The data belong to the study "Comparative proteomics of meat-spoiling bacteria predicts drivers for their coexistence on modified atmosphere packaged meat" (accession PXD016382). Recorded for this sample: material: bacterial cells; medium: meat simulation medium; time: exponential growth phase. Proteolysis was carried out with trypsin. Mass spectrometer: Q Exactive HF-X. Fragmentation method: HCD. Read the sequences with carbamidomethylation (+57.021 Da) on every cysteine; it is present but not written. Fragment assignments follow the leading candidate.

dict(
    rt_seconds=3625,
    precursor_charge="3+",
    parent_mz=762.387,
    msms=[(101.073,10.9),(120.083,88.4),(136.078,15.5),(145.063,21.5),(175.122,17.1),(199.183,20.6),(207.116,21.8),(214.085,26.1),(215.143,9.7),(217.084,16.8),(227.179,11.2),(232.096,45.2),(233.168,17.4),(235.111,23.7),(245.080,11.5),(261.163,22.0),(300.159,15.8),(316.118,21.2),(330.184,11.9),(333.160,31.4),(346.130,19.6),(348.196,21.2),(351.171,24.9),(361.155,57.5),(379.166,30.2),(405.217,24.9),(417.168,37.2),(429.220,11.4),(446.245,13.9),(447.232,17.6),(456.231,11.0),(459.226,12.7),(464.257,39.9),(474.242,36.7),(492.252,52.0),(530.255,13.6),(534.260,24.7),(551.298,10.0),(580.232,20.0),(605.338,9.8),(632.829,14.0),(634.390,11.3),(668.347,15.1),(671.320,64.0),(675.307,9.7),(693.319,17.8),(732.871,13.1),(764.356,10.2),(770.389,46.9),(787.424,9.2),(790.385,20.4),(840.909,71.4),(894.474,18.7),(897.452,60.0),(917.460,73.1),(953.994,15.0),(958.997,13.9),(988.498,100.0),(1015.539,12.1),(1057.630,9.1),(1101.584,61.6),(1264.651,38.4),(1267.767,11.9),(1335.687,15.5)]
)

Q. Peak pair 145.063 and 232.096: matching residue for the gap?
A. The peaks are 87.033 apart, matching serine (S) with residue mass 87.032.

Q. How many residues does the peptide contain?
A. Length: 20 residues.

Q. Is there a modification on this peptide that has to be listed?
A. No, none to report.

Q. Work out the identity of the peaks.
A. y1 175.122, y3 405.217, y4 534.260, y5 671.320, y6 770.389, y7 917.460, y8 988.498, y9 1101.584, y9^2+ 551.298, y10 1264.651, y10^2+ 632.829, y11 1335.687, y11^2+ 668.347, y12^2+ 732.871, y13^2+ 790.385, y14^2+ 840.909, y15^2+ 897.452, y16^2+ 953.994, b2 145.063, b3 232.096, b4 379.166, b5 492.252, b6 605.338, b3-H2O 214.085, b4-H2O 361.155, b5-H2O 474.242, a4 351.171, a5 464.257, int(LI-CO) 199.183, int(SF-CO) 207.116, int(IT) 215.143, int(TD) 217.084, int(LI) 227.179, int(FL-CO) 233.168, int(SF) 235.111, int(DE) 245.080, int(FL) 261.163, int(DEA) 316.118, int(SFL-H2O) 330.184, int(TDE) 346.130, int(SFL) 348.196, int(TDEA) 417.168, F immonium 120.083, Y immonium 136.078

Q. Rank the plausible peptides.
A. SGSFLITDEAYLAFVHETER [confident, 99%]

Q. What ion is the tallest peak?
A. m/z 988.498 = y8; the last 8 residues (AFVHETER), charge 1+.

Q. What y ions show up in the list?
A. y1, y3, y4, y5, y6, y7, y8, y9, y10, y11, y12, y13, y14, y15 and y16.

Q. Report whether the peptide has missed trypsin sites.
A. No site was missed.